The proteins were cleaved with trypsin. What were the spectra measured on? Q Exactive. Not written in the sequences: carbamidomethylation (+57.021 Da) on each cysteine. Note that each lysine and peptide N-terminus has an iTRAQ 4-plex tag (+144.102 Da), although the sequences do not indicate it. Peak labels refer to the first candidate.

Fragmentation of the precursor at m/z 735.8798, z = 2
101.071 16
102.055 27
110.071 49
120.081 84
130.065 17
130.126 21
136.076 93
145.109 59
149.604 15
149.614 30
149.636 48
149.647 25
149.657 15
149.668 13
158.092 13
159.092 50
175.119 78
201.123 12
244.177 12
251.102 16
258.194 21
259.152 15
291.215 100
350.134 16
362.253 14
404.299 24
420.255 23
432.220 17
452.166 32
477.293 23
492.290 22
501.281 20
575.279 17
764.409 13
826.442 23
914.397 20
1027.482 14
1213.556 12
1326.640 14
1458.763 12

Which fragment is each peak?
175.119 y1 +R | 432.220 y3 +EQ | 914.397 y7 | 1027.482 y8 +L | 1213.556 y9 +W | 258.194 b1 +L | 158.092 y1-NH3 | 101.071 immonium Q | 102.055 immonium E | 120.081 immonium F | 136.076 immonium Y | 159.092 immonium W | 145.109 cleaved tag

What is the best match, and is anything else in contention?
LWLFGYDEQR (very high)

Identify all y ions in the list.
y1, y3, y7, y8 and y9.

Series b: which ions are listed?
b1.

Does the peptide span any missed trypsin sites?
It has none.